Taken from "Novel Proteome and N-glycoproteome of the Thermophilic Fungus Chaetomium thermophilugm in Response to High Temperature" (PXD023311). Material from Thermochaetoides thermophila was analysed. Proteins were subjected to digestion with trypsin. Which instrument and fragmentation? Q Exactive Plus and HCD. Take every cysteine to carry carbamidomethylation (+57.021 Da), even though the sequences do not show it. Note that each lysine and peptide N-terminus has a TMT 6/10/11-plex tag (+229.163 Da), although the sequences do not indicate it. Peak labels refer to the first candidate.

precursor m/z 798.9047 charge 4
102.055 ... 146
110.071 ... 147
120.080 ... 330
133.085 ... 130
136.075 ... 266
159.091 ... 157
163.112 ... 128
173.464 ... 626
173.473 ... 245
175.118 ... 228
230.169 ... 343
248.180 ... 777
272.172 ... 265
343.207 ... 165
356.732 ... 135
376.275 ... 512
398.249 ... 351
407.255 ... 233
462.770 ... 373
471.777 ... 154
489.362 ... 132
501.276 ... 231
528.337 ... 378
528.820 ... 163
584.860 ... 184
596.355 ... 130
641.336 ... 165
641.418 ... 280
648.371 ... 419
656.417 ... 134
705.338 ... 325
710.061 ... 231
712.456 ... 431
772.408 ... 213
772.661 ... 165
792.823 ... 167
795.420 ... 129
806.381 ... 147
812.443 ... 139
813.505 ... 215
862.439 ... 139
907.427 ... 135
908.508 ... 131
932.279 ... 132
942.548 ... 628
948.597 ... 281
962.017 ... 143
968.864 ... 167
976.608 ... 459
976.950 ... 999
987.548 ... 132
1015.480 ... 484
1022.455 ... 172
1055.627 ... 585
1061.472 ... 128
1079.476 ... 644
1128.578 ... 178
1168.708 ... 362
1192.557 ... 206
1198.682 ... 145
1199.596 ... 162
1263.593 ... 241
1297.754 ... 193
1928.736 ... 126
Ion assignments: y1 175.118, y2 272.172, y3 343.207, y5 501.276, y7 705.338, y8 806.381, y9 907.427, y10 1022.455, y11 1079.476, y12 1192.557, y13 1263.593, b3 528.337, b4 641.418, b5 712.456, b6 813.505, b7 942.548, b8 1055.627, b9 1168.708, b10 1297.754, y7-CH4SO 641.336, y11-CH4SO 1015.480, y11-H2O 1061.472, y13-CH4SO 1199.596, imm. E 102.055, tag ion 230.169
Assignment: VAQIATELLEM(ox)GADEIALGDTTGM(ox)GTAPR
Estimated probability: 99%
Calculated monoisotopic mass: 3191.5893 Da
Matched intensity: 43%
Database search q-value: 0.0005
Protein: hydroxymethylglutaryl-CoA lyase (CTHT_0015700, G0S221)
Species: Chaetomium thermophilum
Order taken from the database: V1-Q3, M11-I16, G23-M24, G25-T26